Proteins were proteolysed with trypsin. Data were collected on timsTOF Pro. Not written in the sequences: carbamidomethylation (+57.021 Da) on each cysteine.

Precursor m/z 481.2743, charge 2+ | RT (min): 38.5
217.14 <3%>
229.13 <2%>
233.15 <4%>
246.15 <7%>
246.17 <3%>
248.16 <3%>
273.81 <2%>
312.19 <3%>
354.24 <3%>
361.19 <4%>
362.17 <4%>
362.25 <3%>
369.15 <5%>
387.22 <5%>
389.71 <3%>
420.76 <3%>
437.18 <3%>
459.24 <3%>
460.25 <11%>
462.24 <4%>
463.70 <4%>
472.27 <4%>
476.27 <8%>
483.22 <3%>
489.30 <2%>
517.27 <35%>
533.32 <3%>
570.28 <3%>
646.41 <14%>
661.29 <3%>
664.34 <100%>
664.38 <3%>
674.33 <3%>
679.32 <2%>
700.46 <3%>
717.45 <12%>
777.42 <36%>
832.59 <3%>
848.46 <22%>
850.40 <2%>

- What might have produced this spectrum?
  IAIFGVDAR (99%)

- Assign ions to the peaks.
  229.13: y2-NH3 | 460.25: y4 | 472.27: precursor-H2O(2+) | 517.27: y5 | 664.34: y6 | 777.42: y7 | 848.46: y8

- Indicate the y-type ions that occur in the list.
  y4, y5, y6, y7 and y8.